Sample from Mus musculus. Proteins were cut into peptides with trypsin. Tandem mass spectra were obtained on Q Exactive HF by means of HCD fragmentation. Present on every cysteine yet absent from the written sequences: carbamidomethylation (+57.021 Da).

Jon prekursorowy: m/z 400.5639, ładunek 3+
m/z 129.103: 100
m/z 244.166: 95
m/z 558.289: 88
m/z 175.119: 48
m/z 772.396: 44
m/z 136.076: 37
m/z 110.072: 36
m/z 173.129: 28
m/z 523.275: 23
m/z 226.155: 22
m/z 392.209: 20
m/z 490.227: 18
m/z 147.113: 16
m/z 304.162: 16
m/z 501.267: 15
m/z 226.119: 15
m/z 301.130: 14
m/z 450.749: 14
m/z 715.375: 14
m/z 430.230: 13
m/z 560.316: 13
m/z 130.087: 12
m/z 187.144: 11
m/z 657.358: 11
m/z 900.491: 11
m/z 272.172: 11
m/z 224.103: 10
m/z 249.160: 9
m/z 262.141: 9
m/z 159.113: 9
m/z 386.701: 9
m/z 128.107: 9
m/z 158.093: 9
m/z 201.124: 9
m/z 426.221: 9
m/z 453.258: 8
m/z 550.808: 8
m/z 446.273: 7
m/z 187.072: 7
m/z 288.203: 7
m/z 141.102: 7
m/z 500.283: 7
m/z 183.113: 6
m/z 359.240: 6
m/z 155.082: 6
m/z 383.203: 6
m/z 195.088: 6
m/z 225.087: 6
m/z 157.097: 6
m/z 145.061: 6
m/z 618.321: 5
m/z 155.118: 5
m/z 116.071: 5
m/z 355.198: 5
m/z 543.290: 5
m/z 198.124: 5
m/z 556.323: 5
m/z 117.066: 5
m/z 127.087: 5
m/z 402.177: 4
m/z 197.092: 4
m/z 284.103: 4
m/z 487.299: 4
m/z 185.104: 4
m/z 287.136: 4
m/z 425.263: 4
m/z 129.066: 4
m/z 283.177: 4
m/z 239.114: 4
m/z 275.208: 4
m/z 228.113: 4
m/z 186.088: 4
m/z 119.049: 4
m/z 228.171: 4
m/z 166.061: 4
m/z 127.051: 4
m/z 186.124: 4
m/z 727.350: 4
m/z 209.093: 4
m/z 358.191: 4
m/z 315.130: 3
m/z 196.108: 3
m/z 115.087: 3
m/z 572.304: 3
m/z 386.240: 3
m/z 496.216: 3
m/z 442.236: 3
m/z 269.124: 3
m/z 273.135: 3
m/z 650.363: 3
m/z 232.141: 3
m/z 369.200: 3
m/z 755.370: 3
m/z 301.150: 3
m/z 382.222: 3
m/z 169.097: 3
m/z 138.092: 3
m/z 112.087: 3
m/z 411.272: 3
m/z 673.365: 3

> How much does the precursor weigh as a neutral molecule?
From (m/z − 1.00728) × 3 we get 1198.670 Da.

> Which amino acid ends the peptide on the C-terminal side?
R (arginine).

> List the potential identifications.
1. VTVKGPKGEER [near certain]

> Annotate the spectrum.
Imm-R-NH3 = 112.087 | y1-NH3+ = 158.093 | a2+ = 173.129 | y1+ = 175.119 | b2-H2O+ = 183.113 | b2+ = 201.124 | internal-KGP = 283.177 | y2-NH3+ = 287.136 | y5-NH3++ = 301.150 | y2+ = 304.162 | y6++ = 358.191 | internal-TVKG = 386.240 | y7++ = 386.701 | internal-KGPK = 411.272 | y8-NH3++ = 442.236 | y8++ = 450.749 | y4+ = 490.227 | y9++ = 500.283 | y10++ = 550.808 | y5+ = 618.321 | y6+ = 715.375 | y7-NH3+ = 755.370 | y7+ = 772.396 | y8+ = 900.491

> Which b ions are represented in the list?
b2.

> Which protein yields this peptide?
Filamin-A (Flna, Q8BTM8), residues 517 to 527.

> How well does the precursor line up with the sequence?
A theoretical m/z of 400.5629 puts the error at +2.4 ppm.